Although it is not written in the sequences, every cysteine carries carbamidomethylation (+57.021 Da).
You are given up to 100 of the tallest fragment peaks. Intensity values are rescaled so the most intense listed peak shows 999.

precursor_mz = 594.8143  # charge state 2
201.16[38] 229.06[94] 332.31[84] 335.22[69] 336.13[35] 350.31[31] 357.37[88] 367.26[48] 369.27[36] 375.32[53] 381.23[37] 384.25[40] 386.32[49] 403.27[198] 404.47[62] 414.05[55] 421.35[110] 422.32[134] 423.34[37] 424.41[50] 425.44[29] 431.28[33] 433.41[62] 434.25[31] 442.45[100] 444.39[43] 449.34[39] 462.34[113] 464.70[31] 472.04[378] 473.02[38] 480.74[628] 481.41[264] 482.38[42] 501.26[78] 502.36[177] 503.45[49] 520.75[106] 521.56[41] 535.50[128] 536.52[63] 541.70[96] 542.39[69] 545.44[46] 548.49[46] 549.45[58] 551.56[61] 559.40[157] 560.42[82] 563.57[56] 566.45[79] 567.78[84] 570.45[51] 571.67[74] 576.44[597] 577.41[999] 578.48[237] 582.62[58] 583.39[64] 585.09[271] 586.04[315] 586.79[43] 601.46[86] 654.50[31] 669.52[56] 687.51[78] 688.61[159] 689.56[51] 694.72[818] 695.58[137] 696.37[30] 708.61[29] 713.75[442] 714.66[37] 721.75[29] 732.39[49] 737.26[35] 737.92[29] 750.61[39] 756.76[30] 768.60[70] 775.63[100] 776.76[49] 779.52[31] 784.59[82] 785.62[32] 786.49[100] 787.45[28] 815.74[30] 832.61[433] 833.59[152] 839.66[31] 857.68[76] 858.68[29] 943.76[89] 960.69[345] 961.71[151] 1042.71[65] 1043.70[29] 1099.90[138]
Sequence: VEQGSSVVAGQK
Certainty: 0.99
Alternative assignments: -
Calculated mass: 1187.6146 Da
Cleavages seen: 9 of 11
Observed mass: 1187.614 Da
Residues whose order the peaks leave open: V1-E2, G10-Q11
Ions assigned: y10++ 480.74, y9 832.61, y10-H2O++ 472.04, y10 960.69, prec-H2O++ 586.04, y4 403.27, y5 502.36, y7 688.61, y9 M+1 833.59, y10 M+1 961.71, b8 786.49, y8 775.63, b2 229.06, b3 357.37, y6 601.46, y3 332.31, b7 687.51, b5 501.26, b9 857.68, b8-H2O 768.60, b11 1042.71, y4 M+1 404.47, b7-H2O 669.52, y7 M+1 689.56, b6-H2O 570.45, y5 M+1 503.45, y8 M+1 776.76, a2 201.16, b9-H2O 839.66, b9 M+1 858.68, b11 M+1 1043.70, b8 M+1 787.45

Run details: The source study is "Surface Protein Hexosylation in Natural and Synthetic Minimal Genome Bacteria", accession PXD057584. The study's record names Mycoplasmoides genitalium G37 and Mycoplasma mycoides subsp. capri str. GM12. Sample details: strain: JCVI-Syn3A; material: membrane-enriched cell fraction; genotype: synthetic minimal genome; medium: SP4 medium with 3 mg/mL maltose; time: stationary phase; extract: trypsin/Lys-C digest, C18 cleanup. Proteolytic enzyme: trypsin. Measurements were performed with LTQ Orbitrap Velos Pro as the instrument. Fragment tolerance: 0.5 m/z.